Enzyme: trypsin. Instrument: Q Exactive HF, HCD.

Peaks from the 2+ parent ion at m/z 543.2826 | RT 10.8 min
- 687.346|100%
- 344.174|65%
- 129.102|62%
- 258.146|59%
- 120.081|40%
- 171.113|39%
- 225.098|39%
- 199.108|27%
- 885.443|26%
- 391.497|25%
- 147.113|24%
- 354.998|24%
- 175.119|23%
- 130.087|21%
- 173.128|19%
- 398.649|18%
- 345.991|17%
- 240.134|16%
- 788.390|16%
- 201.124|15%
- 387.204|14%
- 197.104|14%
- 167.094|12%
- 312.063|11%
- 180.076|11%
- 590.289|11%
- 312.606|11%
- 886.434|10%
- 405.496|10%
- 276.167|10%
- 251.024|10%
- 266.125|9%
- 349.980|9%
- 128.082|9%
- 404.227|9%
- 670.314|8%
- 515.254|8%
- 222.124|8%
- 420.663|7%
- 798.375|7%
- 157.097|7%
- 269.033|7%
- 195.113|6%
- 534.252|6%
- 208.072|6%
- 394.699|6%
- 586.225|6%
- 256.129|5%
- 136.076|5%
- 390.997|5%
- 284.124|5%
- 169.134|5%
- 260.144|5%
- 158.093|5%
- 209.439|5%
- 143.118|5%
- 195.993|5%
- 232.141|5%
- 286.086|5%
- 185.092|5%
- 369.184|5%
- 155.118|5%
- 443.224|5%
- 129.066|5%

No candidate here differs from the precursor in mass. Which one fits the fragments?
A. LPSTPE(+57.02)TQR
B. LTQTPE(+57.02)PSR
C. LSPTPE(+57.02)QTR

C, i.e. LSPTPE(+57.02)QTR.

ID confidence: 90%
Fragment matches:
| m/z | ion |
|---|---|
| 687.346 | y5 |
| 344.174 | y5++ |
| 885.443 | y7 |
| 175.119 | y1 |
| 173.128 | a2 |
| 788.390 | y6 |
| 201.124 | b2 |
| 590.289 | y4 |
| 276.167 | y2 |
| 404.227 | y3 |
| 670.314 | y5-NH3 |
| 394.699 | y6++ |
| 158.093 | y1-NH3 |
| 443.224 | y7++ |